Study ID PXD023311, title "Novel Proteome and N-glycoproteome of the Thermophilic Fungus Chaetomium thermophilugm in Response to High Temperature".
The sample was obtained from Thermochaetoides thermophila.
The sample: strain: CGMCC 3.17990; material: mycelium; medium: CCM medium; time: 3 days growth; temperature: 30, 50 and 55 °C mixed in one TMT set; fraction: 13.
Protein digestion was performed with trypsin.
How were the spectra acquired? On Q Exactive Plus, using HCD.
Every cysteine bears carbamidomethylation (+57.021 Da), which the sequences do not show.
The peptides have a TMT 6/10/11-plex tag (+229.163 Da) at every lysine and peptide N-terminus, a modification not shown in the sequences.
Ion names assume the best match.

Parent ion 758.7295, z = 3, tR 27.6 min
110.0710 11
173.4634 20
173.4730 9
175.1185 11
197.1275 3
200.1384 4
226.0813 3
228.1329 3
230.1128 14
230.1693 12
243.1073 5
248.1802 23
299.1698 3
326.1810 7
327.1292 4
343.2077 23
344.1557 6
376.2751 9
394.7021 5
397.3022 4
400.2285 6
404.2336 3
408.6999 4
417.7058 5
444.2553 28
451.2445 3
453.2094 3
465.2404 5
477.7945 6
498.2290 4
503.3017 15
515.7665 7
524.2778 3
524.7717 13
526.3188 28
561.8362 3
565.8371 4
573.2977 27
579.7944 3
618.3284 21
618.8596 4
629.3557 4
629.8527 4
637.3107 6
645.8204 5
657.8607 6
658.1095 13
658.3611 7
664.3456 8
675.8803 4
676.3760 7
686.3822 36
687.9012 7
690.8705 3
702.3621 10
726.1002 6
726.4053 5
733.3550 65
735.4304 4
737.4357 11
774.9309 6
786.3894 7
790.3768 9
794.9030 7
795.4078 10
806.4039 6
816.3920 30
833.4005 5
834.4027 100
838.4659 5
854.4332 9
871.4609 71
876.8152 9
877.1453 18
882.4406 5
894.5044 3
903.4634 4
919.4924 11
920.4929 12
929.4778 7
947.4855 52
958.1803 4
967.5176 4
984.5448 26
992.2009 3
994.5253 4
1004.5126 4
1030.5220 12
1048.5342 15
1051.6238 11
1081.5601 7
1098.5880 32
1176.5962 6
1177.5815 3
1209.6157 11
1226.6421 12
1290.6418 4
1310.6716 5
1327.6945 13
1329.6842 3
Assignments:
y1 175.1185
y3 343.2077
y4 444.2553
y5 573.2977
y6 686.3822
y8 871.4609
y9 984.5448
y10 1098.5880
y11 1226.6421
y12 1327.6945
y12^2 664.3456
b2 404.2336
b3 503.3017
b4 618.3284
b5 733.3550
b6 834.4027
b7 947.4855
b8 1048.5342
b9 1176.5962
b10 1290.6418
y3-17 326.1810
y8-17 854.4332
y9-17 967.5176
y10-17 1081.5601
y11-17 1209.6157
y12-17 1310.6716
b6-18 816.3920
b7-18 929.4778
b8-18 1030.5220
a6 806.4039
a7 919.4924
int. NL-28 200.1384
int. NL 228.1329
int. TQ 230.1128
int. QN 243.1073
int. LNA 299.1698
int. TQN 344.1557
tag ion 230.1693
a7 iso1 920.4929
Interpretation: SSVDDTITQNLNALETPAR (prob. 99%)
Modified residues: only the fixed ones | Elemental formula: C92[13C]4H161N26[15N]O36 | Monoisotopic mass: 2273.1702 Da | Error: -1.6 ppm | Cleavages seen: 15 of 18 | Protein match: Caffeine-induced death protein Cid2 (CTHT_0031540, G0S4M5) | Location: 30-48